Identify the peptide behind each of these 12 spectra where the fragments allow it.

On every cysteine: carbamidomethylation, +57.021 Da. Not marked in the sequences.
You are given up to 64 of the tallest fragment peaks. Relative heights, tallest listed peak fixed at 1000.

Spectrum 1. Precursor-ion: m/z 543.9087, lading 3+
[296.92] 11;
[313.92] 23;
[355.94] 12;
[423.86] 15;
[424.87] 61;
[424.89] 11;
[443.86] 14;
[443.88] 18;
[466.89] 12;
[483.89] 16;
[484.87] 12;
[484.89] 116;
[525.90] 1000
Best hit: no reliable match
Measured neutral mass: 1628.704 Da

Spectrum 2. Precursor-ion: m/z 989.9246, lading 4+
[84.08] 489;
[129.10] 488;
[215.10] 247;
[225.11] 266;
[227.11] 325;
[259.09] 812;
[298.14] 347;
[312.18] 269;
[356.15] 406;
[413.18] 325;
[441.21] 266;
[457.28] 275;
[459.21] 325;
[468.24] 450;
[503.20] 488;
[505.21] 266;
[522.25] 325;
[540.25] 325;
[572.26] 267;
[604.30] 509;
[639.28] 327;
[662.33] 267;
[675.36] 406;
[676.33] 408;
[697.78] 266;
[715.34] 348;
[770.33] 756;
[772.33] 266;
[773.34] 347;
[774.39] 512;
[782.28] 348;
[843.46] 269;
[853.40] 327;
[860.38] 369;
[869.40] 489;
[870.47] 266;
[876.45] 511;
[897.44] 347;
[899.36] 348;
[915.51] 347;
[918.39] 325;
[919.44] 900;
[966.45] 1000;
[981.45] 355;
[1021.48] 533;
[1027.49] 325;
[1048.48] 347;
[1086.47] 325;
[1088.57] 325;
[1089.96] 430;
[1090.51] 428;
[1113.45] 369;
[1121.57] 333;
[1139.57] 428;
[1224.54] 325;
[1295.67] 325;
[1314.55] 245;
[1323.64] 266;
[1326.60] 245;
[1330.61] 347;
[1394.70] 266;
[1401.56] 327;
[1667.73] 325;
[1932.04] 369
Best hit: unidentified
Measured neutral mass: 3955.669 Da

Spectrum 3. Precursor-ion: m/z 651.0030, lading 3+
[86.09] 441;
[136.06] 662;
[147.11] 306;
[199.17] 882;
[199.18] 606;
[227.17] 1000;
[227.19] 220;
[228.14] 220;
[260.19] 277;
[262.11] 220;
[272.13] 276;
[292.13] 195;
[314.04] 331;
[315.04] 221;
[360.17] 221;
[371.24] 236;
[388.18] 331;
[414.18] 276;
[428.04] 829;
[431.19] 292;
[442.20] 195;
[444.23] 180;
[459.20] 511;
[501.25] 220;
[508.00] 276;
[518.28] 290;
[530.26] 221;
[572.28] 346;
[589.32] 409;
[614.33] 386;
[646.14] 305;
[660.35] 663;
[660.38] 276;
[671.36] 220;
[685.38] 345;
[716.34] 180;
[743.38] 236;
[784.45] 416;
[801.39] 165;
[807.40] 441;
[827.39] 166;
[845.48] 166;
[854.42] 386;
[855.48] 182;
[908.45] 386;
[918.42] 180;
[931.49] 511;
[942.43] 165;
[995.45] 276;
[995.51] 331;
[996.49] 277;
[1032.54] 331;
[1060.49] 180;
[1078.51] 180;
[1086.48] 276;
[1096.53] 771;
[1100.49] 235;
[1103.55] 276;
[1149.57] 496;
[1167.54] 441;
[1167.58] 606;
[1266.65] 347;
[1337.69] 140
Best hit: no confident match
Measured neutral mass: 1949.987 Da

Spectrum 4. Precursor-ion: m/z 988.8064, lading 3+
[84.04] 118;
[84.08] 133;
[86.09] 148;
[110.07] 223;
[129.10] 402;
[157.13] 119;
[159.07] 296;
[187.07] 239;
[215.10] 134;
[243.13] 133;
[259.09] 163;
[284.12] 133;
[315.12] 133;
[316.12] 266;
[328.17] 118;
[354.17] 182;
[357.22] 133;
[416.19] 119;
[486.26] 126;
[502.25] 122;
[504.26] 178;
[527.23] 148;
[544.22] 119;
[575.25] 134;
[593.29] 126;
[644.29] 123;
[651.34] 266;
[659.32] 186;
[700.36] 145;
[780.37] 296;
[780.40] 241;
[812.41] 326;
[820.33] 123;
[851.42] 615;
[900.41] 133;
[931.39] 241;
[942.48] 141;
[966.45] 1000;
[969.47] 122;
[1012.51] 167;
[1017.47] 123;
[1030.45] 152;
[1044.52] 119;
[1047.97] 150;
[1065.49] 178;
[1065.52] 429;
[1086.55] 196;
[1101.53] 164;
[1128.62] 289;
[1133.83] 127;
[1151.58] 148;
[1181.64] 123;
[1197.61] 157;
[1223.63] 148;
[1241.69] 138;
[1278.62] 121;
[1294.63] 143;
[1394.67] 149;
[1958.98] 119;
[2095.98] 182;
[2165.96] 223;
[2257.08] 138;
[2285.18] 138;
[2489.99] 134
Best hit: no peptide assigned
Measured neutral mass: 2963.397 Da

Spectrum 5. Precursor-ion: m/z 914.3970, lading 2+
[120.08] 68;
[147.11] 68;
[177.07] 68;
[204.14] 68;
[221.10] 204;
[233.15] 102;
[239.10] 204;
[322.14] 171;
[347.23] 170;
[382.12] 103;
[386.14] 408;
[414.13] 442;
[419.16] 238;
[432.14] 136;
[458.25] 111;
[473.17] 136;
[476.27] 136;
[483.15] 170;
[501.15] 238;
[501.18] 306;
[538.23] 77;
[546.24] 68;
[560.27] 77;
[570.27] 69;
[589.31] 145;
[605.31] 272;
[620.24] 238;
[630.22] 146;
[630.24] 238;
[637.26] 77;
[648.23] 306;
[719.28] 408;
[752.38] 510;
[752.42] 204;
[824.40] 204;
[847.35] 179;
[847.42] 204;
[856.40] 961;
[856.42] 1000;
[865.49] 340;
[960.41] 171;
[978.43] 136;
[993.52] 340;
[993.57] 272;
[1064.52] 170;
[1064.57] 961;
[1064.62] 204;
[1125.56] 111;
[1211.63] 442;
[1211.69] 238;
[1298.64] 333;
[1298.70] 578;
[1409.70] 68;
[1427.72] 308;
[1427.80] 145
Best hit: none found
Measured neutral mass: 1826.779 Da

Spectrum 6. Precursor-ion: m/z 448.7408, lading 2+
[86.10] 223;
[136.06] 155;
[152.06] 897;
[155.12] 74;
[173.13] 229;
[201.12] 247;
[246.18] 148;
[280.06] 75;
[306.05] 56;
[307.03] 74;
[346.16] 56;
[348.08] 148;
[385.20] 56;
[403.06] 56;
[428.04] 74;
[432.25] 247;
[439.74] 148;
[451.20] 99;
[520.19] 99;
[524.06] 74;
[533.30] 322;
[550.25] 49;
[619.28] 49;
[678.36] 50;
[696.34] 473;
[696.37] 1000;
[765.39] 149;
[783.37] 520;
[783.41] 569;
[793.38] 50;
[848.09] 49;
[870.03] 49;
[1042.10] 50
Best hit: LSYTGEVK (moderate, 75%)
Measured neutral mass: 895.467 Da
Peak assignments: 696.34 (y(6)); 533.30 (y(5)); 201.12 (b(2)); 432.25 (y(4)); 173.13 (a(2)); 86.10 (Imm-L/I); 765.39 (y(7)-H2O); 246.18 (y(2)); 439.74 (prec-H2O^2); 678.36 (y(6)-H2O)

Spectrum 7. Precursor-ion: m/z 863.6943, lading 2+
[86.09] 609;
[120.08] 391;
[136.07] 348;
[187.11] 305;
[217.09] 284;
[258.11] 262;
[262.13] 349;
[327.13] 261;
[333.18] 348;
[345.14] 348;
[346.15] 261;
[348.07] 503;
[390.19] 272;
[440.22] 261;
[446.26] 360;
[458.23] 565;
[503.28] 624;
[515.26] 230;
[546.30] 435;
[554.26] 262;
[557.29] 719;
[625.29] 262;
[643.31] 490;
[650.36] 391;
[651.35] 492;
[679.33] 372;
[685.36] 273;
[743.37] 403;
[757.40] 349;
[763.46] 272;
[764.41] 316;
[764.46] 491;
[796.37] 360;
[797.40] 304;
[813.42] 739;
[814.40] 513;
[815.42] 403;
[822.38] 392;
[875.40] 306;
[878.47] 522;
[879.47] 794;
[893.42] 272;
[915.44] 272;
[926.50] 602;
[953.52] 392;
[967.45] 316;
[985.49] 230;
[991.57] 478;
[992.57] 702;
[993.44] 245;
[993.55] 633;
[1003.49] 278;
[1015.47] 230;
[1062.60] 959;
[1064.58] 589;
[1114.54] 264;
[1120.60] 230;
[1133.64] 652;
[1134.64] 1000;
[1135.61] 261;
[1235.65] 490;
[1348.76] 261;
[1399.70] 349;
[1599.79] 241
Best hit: not identified
Measured neutral mass: 1725.374 Da

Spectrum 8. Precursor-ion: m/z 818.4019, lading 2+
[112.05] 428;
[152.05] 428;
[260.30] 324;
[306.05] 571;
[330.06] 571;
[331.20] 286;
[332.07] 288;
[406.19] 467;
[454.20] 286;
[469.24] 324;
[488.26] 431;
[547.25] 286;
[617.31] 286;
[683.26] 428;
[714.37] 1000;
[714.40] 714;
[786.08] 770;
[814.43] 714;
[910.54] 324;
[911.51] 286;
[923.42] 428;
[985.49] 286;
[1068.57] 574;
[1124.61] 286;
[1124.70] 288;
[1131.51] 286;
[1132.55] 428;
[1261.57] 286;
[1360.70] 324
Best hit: no reliable match
Measured neutral mass: 1634.789 Da

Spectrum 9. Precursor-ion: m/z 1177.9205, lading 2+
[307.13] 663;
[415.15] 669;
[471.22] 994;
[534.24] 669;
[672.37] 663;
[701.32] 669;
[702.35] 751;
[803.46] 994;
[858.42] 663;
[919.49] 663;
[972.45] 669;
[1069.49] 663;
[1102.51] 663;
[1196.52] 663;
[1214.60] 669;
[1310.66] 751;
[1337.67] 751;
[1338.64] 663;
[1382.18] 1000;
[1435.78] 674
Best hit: none found
Measured neutral mass: 2353.826 Da

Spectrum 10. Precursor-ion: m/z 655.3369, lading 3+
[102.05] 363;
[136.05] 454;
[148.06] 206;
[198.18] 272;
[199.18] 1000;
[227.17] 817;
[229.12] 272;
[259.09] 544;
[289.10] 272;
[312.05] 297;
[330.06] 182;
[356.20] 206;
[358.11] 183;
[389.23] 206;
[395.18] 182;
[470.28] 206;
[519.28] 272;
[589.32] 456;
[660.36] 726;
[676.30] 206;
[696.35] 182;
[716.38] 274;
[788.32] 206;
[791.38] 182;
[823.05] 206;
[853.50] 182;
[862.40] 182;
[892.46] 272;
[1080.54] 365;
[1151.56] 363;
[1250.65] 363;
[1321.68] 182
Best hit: unassigned
Measured neutral mass: 1962.989 Da

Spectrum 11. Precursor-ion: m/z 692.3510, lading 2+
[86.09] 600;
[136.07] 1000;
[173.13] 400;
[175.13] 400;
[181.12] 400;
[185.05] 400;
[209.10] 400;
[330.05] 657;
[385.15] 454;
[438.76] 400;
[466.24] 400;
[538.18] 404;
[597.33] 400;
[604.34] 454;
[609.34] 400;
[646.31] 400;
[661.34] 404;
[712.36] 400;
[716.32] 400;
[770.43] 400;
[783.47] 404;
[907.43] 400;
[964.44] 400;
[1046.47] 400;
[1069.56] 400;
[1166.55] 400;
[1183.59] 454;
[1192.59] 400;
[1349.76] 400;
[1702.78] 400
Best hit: not identified
Measured neutral mass: 1382.687 Da

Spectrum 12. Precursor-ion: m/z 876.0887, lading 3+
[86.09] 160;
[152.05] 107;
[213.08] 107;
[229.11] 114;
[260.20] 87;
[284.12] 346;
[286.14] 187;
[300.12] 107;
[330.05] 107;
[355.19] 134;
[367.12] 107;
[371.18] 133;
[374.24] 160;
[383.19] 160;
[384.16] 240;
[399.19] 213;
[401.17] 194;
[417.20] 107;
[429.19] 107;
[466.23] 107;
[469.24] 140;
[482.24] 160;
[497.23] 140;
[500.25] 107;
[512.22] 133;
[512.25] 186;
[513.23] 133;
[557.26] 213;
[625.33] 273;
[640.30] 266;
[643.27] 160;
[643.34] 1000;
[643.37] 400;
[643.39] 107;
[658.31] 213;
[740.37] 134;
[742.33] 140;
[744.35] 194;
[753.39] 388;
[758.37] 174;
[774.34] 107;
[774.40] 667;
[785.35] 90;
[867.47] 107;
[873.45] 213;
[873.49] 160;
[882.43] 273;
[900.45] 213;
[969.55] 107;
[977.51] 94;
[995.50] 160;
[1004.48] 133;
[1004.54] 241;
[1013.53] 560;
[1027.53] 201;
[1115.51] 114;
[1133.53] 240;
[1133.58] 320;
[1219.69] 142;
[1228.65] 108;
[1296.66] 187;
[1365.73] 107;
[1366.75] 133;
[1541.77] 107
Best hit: TTDVT[Phospho]GTIELPEGVEMVMPGDNIK (very weak, 35%) or TTDVTGT[Phospho]IELPEGVEMVMPGDNIK (very weak, 20%) or T[Phospho]TDVTGTIELPEGVEMVMPGDNIK (very weak, 20%) or TT[Phospho]DVTGTIELPEGVEMVMPGDNIK (very weak, 10%)
Organism: Escherichia coli; Measured neutral mass: 2625.244 Da
Peak assignments (top candidate): 643.34 (y(6)); 1013.53 (b(10)-H3PO4); 625.33 (y(6)-H2O); 1133.53 (y(10)); 399.19 (b(4)-H2O); 557.26 (b(6)-H3PO4); 658.31 (b(7)-H3PO4); 873.45 (y(8)); 900.45 (b(9)-H3PO4); 758.37 (y(14)^2); 374.24 (y(3)); 497.23 (internal-PGDNI); 1004.48 (y(9)); 1115.51 (y(10)-H2O); 300.12 (b(3)-H2O); 417.20 (b(4)); 260.20 (y(2))

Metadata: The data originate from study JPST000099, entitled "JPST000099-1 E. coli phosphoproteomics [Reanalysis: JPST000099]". Species of origin: Escherichia coli. Digestion protease: trypsin. Spectra were acquired on TripleTOF 5600.